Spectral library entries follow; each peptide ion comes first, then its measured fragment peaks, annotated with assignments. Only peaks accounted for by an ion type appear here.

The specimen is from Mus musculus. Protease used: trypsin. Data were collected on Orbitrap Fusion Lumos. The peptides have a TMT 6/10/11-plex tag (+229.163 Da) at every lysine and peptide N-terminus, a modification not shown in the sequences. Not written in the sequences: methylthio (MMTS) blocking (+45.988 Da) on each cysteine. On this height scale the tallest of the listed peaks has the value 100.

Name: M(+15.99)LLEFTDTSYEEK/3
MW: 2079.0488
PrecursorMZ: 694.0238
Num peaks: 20
102.05 18 Imm-E
120.08 59 Imm-F
136.08 42 Imm-Y
230.17 100 cleaved tag
376.28 93 y1
487.31 17 y2-H2O
490.29 11 b2
505.32 63 y2
603.37 25 b3
616.35 17 y3-H2O
634.36 52 y3
668.42 17 b4-CH4SO
732.41 58 b4
797.42 38 y4
815.48 10 b5-CH4SO
879.48 25 b5
884.45 15 y5
980.53 6 b6
1031.56 9 b7-CH4SO
1265.63 7 b9-H2O
Assignment confidence: 99%

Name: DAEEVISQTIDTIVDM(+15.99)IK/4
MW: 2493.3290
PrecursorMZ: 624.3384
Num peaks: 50
102.05 5 Imm-E
173.09 7 int(AE-CO)
187.14 9 int(TI-CO)
197.13 3 int(TI-H2O)
199.07 3 int(DT-H2O)
201.09 7 int(AE)
201.12 4 int(IS)
215.10 4 int(VD)
215.14 7 int(TI)
216.10 11 int(SQ)
217.08 5 int(DT)
229.12 4 int(EV)
230.17 14 cleaved tag
263.07 8 int(DM(+15.99))
286.70 3 y3-CH4SO^2
299.13 9 int(SQT-H2O)
312.15 9 int(TID-H2O)
317.15 6 int(SQT)
318.70 3 y3^2
330.17 10 int(TID)
344.21 5 y4-CH4SO^2
345.20 3 b1
362.14 4 int(VDM(+15.99))
376.21 4 y4^2
376.28 75 y1
416.23 6 b2
431.21 4 int(TIDT)
489.36 36 y2
545.28 14 b3
572.40 14 y3-CH4SO
636.39 13 y3
646.32 7 a4
674.32 100 b4
687.42 25 y4-CH4SO
745.39 11 a5
751.42 23 y4
773.39 98 b5
786.49 19 y5-CH4SO
850.49 20 y5
886.47 33 b6
899.58 5 y6-CH4SO
955.49 6 b7-H2O
963.57 6 y6
973.50 7 b7
1000.62 3 y7-CH4SO
1064.62 4 y7
1083.55 3 b8-H2O
1115.65 5 y8-CH4SO
1179.65 8 y8
1202.61 3 b9
Assignment confidence: 99%